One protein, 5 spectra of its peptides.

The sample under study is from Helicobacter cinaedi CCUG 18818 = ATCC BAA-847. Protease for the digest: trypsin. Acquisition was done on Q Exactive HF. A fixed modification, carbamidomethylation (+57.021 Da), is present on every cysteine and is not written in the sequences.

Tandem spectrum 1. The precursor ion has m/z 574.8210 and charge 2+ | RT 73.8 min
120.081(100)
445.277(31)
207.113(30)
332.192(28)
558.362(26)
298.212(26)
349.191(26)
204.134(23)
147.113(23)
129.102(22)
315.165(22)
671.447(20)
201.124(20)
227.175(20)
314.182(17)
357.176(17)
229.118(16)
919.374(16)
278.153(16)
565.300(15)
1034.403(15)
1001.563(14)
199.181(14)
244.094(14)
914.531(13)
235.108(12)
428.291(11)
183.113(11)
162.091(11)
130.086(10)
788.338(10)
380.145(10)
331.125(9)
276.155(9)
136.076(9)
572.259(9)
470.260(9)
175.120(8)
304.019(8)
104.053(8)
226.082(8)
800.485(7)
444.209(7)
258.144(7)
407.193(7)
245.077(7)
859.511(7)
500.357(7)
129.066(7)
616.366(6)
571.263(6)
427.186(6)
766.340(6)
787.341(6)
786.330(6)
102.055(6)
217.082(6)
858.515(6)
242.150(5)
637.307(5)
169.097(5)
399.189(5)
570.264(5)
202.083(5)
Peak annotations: y1 (147.113) | y2 (204.134) | y3 (332.192) | y4 (445.277) | y5 (558.362) | y6 (671.447) | y7 (800.485) | y8 (914.531) | y9 (1001.563) | b2 (235.108) | y1-H2O (129.102) | y1-NH3 (130.086) | y3-H2O (314.182) | y3-NH3 (315.165) | a2 (207.113) | int. LL-CO (199.181) | int. SN (202.083) | int. NE-H2O (226.082) | int. LL (227.175) | int. IQ (242.150) | int. NE (244.094) | int. SNE (331.125) | int. NEL (357.176) | int. SNEL (444.209) | int. NELL (470.260) | imm(E) (102.055) | imm(F) (120.081)
Peptide call: FSNELLIQGK 99%

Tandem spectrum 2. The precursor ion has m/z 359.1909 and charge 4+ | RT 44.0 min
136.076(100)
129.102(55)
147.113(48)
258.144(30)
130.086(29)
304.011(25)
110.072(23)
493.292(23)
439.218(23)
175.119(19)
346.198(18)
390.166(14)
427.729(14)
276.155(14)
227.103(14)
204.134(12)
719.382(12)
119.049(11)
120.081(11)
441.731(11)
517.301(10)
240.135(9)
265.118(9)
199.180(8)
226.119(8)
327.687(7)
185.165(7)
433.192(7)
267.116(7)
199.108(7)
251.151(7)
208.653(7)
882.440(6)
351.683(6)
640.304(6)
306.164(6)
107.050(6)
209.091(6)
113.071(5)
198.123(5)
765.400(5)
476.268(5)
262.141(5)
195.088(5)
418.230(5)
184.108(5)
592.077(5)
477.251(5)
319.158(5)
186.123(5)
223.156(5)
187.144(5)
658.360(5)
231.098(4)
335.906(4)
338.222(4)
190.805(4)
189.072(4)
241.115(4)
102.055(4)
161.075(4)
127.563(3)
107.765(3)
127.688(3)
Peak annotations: y1 (147.113) | y2 (276.155) | y3 (439.218) | b4 (493.292) | b6 (719.382) | b7 (882.440) | b7 2+ (441.731) | y1-H2O (129.102) | y1-NH3 (130.086) | y2-H2O (258.144) | b2-NH3 (226.119) | b2-H2O 2+ (113.071) | b3-H2O (338.222) | b4-NH3 (476.268) | b6-NH3 2+ (351.683) | int. PE-CO (199.108) | int. PE-H2O (209.091) | int. LH-CO (223.156) | int. PE (227.103) | int. LH (251.151) | int. PEY (390.166) | imm(E) (102.055) | imm(H) (110.072) | imm(Y) (136.076)
Peptide call: NKLHPEYLYEK 99%

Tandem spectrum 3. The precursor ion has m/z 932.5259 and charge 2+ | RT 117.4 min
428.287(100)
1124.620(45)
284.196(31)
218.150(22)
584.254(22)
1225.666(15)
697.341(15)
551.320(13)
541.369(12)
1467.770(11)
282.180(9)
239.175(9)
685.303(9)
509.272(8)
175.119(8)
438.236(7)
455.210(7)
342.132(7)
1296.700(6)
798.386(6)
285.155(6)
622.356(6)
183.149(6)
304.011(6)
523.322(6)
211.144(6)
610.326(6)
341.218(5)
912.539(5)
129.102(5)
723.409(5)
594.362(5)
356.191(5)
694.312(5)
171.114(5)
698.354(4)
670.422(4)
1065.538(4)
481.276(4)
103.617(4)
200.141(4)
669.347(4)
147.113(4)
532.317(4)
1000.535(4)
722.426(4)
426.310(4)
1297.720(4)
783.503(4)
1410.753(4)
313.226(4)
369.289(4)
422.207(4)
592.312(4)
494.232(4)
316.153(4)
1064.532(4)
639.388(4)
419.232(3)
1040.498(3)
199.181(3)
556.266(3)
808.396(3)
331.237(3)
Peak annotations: y1 (147.113) | y2 (218.150) | y3 (331.237) | y4 (428.287) | y5 (541.369) | y6 (670.422) | y7 (783.503) | y8 (912.539) | y10 (1124.620) | y11 (1225.666) | y12 (1296.700) | y13 (1410.753) | y14 (1467.770) | b2 (171.114) | b3 (284.196) | b7 (639.388) | y1-H2O (129.102) | y2-H2O (200.141) | y3-H2O (313.226) | b6-NH3 (551.320) | b7-NH3 (622.356) | b8-H2O (722.426) | b8-NH3 (723.409) | b11-NH3 (1064.532) | int. IP-CO (183.149) | int. IP (211.144) | int. PIA (282.180) | int. LGN (285.155) | int. GILG (341.218) | int. PDE (342.132) | int. LGNA (356.191) | int. PDEL (455.210) | int. PDELE (584.254) | int. PDELEI (697.341) | b11-NH3 13C (1065.538)
Peptide call: LGILGNATPDELEIPIAK 99%

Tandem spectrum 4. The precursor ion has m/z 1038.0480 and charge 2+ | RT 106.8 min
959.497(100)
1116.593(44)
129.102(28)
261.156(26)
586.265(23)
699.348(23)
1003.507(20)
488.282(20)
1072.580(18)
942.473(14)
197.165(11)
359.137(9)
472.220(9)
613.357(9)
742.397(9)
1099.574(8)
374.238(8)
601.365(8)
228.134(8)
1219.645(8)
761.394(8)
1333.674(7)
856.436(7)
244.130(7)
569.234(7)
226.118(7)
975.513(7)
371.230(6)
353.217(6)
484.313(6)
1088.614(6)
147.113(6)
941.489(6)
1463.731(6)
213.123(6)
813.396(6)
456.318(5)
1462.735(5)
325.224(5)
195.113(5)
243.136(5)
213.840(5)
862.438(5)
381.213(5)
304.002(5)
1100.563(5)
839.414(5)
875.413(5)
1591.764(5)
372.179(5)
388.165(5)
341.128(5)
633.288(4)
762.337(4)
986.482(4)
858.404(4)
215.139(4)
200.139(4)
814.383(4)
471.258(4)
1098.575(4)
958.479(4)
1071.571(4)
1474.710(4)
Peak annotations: y1 (147.113) | y2 (261.156) | y3 (374.238) | y4 (488.282) | y5 (601.365) | y6 (761.394) | y7 (862.438) | y8 (959.497) | y9 (1072.580) | y10 (1219.645) | y11 (1333.674) | y12 (1462.735) | y13 (1591.764) | b3 (371.230) | b4 (484.313) | b5 (613.357) | b6 (742.397) | b7 (856.436) | b8 (1003.507) | b9 (1116.593) | b12 (1474.710) | y1-H2O (129.102) | y2-NH3 (244.130) | y4-NH3 (471.258) | y8-H2O (941.489) | y8-NH3 (942.473) | b3-H2O (353.217) | b7-NH3 (839.414) | b8-NH3 (986.482) | b9-H2O (1098.575) | b9-NH3 (1099.574) | a4 (456.318) | a8 (975.513) | int. IN-CO (200.139) | int. IE-CO (215.139) | int. IN (228.134) | int. IE (243.136) | int. PTC-H2O (341.128) | int. PTC (359.137) | int. ELE (372.179) | int. CIN (388.165) | int. IPTC (472.220) | int. PTCIN (586.265) | int. PTCINI (699.348) | y12 13C (1463.731)
Peptide call: KIELEENFIPTCININK 99%

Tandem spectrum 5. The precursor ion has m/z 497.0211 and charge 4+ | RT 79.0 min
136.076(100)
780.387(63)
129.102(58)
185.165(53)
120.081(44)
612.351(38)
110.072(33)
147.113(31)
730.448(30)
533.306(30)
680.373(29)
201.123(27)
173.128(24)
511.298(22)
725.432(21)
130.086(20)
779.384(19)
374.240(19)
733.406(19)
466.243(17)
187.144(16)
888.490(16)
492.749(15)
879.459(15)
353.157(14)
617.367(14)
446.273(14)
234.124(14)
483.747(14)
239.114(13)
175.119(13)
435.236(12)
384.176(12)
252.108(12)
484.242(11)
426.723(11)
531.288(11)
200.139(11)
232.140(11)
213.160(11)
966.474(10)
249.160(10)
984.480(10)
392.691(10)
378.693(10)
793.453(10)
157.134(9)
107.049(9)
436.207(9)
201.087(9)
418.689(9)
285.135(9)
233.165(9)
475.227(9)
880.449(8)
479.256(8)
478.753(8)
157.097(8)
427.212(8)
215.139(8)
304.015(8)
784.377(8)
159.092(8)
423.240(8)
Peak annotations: y1 (147.113) | y3 (374.240) | y4 (511.298) | y5 (612.351) | y6 (725.432) | y7 (888.490) | b2 (285.135) | b7 (784.377) | b7 2+ (392.691) | b9 2+ (492.749) | y1-H2O (129.102) | y1-NH3 (130.086) | b7-NH3 2+ (384.176) | b9-H2O (966.474) | b9-H2O 2+ (483.747) | int. THN (353.157) | int. LTHN (466.243) | imm(H) (110.072) | imm(F) (120.081) | imm(Y) (136.076)
Peptide call: HFKGENAISIYLTHNIK 99%

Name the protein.
Type VI secretion protein, VC_A0114 family (HCBAA847_1601, A0AAI8QGN0).

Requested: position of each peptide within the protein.
FSNELLIQGK (50-59), LGILGNATPDELEIPIAK (176-193), KIELEENFIPTCININK (202-218), NKLHPEYLYEK (279-289), HFKGENAISIYLTHNIK (440-456).

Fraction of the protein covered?
The protein has 466 residues and they cover 73 of them (16%).